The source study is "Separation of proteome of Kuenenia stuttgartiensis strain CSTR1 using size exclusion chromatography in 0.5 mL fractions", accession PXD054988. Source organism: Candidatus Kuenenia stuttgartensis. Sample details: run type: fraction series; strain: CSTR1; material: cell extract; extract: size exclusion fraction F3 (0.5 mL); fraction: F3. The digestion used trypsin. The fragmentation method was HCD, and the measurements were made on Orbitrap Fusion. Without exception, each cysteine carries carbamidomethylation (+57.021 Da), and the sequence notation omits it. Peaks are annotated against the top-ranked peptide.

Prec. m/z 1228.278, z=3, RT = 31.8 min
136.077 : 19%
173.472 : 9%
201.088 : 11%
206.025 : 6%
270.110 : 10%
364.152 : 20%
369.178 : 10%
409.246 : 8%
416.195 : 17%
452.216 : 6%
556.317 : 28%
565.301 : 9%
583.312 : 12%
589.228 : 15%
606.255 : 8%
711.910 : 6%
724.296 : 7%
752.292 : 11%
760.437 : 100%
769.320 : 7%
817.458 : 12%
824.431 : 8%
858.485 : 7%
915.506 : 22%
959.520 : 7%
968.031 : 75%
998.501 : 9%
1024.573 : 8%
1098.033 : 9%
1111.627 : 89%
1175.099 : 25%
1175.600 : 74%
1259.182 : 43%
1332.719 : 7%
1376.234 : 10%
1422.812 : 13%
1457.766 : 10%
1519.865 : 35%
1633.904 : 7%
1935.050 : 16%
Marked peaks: 858.485 y9, 915.506 y10, 1111.627 y12, 556.317 y12 2+, 1422.812 y15, 711.910 y15 2+, 1519.865 y16, 760.437 y16 2+, 1633.904 y17, 817.458 y17 2+, 1935.050 y20, 968.031 y20 2+, 1024.573 y21 2+, 1259.182 y26 2+, 1332.719 y27 2+, 1376.234 y28 2+, 1457.766 y29 2+, 201.088 b2, 364.152 b3, 606.255 b6, 769.320 b7, 959.520 y20-NH3 2+, 589.228 b6-NH3, 752.292 b7-NH3, 270.110 internal PGD, 369.178 internal PGDV, 409.246 internal PPTI, 416.195 internal PGFN, 583.312 internal PGDVTL, 136.077 Y immonium
Shortlist:
  AEYANGYYSFPGDVTLPGFNPPTIPVGGAATGTRPK [high, 90%]
Elemental formula: C169H248N42O51; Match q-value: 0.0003; Precursor neutral mass: 3681.812 Da